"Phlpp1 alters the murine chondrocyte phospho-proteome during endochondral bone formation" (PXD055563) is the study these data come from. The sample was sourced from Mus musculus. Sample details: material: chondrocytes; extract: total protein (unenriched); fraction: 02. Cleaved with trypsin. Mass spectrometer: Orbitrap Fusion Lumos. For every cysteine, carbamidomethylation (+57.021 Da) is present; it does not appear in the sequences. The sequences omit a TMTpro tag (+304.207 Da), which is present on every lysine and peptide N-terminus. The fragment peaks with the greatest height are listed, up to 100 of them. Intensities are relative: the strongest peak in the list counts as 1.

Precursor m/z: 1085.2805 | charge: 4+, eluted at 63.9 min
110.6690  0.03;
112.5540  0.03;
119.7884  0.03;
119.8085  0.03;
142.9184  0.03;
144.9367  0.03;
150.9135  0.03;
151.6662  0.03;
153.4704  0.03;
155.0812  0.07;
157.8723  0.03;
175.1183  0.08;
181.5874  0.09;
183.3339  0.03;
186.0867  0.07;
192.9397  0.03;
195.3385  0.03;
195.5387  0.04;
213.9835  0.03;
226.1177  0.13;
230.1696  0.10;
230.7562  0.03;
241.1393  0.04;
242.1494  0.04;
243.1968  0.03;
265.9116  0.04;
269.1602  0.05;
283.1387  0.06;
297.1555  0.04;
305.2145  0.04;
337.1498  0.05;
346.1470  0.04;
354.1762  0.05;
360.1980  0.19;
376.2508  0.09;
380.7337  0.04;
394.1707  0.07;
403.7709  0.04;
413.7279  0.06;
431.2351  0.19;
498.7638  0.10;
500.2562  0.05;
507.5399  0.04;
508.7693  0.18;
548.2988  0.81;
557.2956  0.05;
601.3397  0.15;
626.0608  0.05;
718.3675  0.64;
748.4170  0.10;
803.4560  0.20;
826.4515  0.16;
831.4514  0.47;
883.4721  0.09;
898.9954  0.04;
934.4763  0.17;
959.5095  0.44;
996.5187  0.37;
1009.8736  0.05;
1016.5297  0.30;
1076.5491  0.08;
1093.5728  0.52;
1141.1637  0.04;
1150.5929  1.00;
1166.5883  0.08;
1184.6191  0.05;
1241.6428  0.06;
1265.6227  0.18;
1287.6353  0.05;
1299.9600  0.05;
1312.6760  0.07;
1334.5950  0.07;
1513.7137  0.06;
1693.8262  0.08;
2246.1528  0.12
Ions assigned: 175.1183 y1 +R; 360.1980 y3 +GQ; 431.2351 y4 +A; 601.3397 y6 +GL; 826.4515 y8 +PQ; 413.7279 y8^2+; 883.4721 y9 +G; 996.5187 y10 +P(+15.99); 498.7638 y10^2+; 1166.5883 y12 +GP(+15.99); 1513.7137 y28^2+; 376.2508 b1 +A; 548.2988 b3 +GD; 718.3675 b5 +P(+15.99)G; 831.4514 b6 +L; 959.5095 b7 +Q; 1016.5297 b8 +G; 1184.6191 b10 +PA; 1241.6428 b11 +G; 1312.6760 b12 +A; 803.4560 a6; 155.0812 internal GP; 186.0867 internal QG; 226.1177 internal PQ; 242.1494 internal LQ; 283.1387 internal QGP; 297.1555 internal PAGA; 354.1762 internal QGPA; 748.4170 internal EKGE; 305.2145 whole tag
Match: AGDP(+15.99)GLQGPAGAP(+15.99)GEKGEP(+15.99)GDDGP(+15.99)SGLDGP(+15.99)P(+15.99)GPQGLAGQR
Chance of being right: 25%
Alternative assignments: AGDP(+15.99)GLQGP(+15.99)AGAP(+15.99)GEKGEP(+15.99)GDDGP(+15.99)SGLDGPP(+15.99)GPQGLAGQR (15%)
The doubt is over which residue is modified.